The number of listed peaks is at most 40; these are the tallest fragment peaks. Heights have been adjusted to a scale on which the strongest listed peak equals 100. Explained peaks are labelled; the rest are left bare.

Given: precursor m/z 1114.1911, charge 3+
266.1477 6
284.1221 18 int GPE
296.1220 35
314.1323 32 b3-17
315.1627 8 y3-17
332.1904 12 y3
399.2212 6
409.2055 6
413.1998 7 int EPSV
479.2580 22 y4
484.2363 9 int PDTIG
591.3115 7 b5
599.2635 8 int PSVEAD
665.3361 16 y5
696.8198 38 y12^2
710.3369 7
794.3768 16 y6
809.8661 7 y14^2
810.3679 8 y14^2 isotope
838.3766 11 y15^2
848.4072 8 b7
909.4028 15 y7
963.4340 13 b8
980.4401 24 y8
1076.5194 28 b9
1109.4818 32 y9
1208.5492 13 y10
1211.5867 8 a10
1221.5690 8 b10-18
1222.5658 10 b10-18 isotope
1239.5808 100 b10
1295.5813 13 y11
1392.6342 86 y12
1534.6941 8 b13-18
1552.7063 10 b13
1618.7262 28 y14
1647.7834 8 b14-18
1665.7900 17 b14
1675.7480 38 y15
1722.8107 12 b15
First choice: KSDLFQEDLYPDTIGPEPSVEADEWFQGK
Certainty: secure, 99%
Theoretical neutral mass: 3339.5459 Da
Error: +1.7 ppm
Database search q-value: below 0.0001
Source protein: Coronin (coro1a, A0A671YCK9)
Taxon: Sparus aurata
Neutral mass: 3339.551 Da
Residues whose order the peaks leave open: K1-F5, Q6-E7, P11-T13, P16-E17, Q27-K29

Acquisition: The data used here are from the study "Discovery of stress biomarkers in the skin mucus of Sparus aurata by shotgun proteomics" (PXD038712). The sample is from Sparus aurata. Experimental condition: material: skin mucus; treatment: hypoxia. The digesting enzyme was trypsin. Measured on Q Exactive.